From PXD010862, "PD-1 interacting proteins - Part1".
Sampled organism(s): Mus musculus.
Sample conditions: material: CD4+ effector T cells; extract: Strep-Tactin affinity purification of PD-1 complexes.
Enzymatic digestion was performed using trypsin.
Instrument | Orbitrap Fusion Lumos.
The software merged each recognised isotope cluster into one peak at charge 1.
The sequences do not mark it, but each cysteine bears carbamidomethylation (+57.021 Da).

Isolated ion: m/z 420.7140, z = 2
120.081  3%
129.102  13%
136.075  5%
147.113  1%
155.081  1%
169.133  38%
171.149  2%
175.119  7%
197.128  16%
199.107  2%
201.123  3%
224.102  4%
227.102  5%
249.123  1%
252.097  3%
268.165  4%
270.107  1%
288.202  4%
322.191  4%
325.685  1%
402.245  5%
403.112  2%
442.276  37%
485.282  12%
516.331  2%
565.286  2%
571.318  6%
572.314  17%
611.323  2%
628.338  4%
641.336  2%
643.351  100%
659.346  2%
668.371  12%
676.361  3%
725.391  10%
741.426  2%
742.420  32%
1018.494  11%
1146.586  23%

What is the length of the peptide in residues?
Peptide length = 8 residues.

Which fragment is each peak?
ion	m/z
y1	175.12
y2	288.20
y4	442.28
y5	571.32
y6	668.37
y7	725.39
b3	270.11
y6-H2O 2+	325.69
b3-H2O	252.10

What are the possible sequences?
1) DGPEPGLR (near certain)

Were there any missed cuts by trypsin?
Missed cleavages: none.